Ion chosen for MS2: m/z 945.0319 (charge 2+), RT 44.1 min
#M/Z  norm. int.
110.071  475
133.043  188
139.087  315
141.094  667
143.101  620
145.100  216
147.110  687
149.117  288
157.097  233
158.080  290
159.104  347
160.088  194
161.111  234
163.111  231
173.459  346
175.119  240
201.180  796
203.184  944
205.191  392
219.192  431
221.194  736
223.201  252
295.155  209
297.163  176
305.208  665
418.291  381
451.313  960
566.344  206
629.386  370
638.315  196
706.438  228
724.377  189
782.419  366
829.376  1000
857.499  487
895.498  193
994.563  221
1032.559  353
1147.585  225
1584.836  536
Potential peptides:
1. (itraq8)-PLNIDHLSEDK(itraq8) - 0.99
Mods: an iTRAQ 8-plex tag on the N-terminus and an iTRAQ 8-plex tag on K11
Molecular formula: C69[13C]14H137N21[15N]2O26
Matched intensity: 24%
Source protein: Troponin T, fast skeletal muscle (TNNT3, Q75NG9)
Protein positions: 198-208
Protein's organism: Sus scrofa
Fragment matches:
110.07 immonium H
451.31 y1
566.34 y2
629.39 b3
782.42 y4
857.50 b5
895.50 y5
994.56 b6
1032.56 y6
1147.59 y7

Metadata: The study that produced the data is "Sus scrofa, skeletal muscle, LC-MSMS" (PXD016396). Sampled organism(s): Sus scrofa domesticus. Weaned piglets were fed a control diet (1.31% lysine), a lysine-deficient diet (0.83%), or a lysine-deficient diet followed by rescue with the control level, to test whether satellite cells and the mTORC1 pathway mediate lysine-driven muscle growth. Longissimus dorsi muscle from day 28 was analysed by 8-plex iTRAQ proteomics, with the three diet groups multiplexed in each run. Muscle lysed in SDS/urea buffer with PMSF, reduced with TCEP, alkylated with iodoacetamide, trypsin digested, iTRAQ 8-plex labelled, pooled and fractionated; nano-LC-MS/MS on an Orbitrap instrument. Sample details: run type: fraction series; strain: Duroc x Landrace x Large White crossbred; material: longissimus dorsi skeletal muscle; multiplexed diets: control (1.31% lysine), lysine deficiency (0.83% lysine), lysine rescue, pooled reference; fraction: 10. Protease: trypsin. Note that the data were acquired on Orbitrap Fusion with HCD fragmentation.